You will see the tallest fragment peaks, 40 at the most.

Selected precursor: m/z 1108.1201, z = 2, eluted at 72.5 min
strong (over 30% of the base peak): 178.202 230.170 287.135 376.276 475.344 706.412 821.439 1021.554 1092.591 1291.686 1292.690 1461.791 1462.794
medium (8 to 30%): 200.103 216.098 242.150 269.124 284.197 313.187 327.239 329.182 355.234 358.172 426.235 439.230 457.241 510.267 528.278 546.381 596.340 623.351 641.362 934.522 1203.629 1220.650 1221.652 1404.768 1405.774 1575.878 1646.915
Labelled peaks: 200.103 -> internal QA, 216.098 -> internal SQ, 230.170 -> whole tag, 242.150 -> internal GIA, 269.124 -> internal ASQ-H2O, 284.197 -> b3, 287.135 -> internal ASQ, 313.187 -> internal QAL, 327.239 -> a4, 329.182 -> internal GIAS, 355.234 -> b4, 358.172 -> internal ASQA, 376.276 -> y1, 475.344 -> y2, 546.381 -> y3, 623.351 -> b7-H2O, 641.362 -> b7, 706.412 -> y4, 821.439 -> y5, 934.522 -> y6, 1021.554 -> y7, 1092.591 -> y8, 1203.629 -> y9-NH3, 1220.650 -> y9, 1221.652 -> y9 isotope, 1291.686 -> y10, 1292.690 -> y10 isotope, 1404.768 -> y11, 1405.774 -> y11 isotope, 1461.791 -> y12
Top candidate: IGIASQALGIAQASLDC[Carbamidomethyl]AVK[TMT6plex] (prob. 0.99)
Modified residues: carbamidomethylation on C17 and a TMT 6/10/11-plex tag on K20
Molecular formula: C93[13C]4H168N25[15N]O30S
Backbone bonds with an ion: 15 of 19
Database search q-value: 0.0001
From protein: Short-chain specific acyl-CoA dehydrogenase, mitochondrial (Acads, Q07417)
Organism: Mus musculus
Neutral mass: 2214.226 Da
Order not shown by the fragments: I1-I3, S5-A7

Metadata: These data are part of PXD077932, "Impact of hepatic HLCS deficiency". Biological source: Mus musculus. The sample: run type: fraction series; material: liver; genotype: Hlcs floxed; time: 24 h fasted; tmt mix: eGFP-injected control and iCre-injected Hlcs liver knockout; fraction: 9. The digesting enzyme was trypsin. The instrument was Orbitrap Fusion Lumos, and the fragmentation method was HCD.